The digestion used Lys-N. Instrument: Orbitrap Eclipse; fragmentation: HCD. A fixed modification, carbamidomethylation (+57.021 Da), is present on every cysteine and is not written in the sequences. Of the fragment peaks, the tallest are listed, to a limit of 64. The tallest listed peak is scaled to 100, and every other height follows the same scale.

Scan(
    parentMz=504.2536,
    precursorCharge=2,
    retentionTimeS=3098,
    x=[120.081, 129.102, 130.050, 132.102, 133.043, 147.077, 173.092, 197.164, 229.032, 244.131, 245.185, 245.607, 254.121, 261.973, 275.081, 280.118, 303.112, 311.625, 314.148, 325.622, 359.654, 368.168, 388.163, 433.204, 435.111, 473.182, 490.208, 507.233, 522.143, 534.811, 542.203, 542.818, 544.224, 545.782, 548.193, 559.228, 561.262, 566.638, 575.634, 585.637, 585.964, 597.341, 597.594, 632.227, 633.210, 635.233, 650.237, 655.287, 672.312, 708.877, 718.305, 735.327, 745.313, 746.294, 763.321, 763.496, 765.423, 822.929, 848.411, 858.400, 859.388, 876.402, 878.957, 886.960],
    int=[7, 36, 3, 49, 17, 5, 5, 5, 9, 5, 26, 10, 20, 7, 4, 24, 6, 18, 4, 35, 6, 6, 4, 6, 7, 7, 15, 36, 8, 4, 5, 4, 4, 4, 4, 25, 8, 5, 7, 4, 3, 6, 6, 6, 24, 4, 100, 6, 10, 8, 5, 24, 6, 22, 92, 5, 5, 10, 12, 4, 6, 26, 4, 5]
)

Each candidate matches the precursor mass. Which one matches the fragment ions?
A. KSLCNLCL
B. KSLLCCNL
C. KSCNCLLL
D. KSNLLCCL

C; KSCNCLLL. Tally of matched b and y ions: 2 for A, 2 for B, 8 for C and 2 for D.

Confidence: 99%
Annotated peaks: 132.10 y1, 133.04 C(cam) immonium, 245.19 y2, 245.61 b4(2+), 275.08 internal-CN, 325.62 b5(2+), 388.16 internal-NCL, 435.11 internal-CNC, 473.18 b4-NH3, 490.21 b4, 522.14 internal-SCNC, 548.19 internal-CNCL, 632.23 b5-H2O, 633.21 b5-NH3, 650.24 b5, 735.33 a6, 745.31 b6-H2O, 746.29 b6-NH3, 763.32 b6, 848.41 a7, 858.40 b7-H2O, 876.40 b7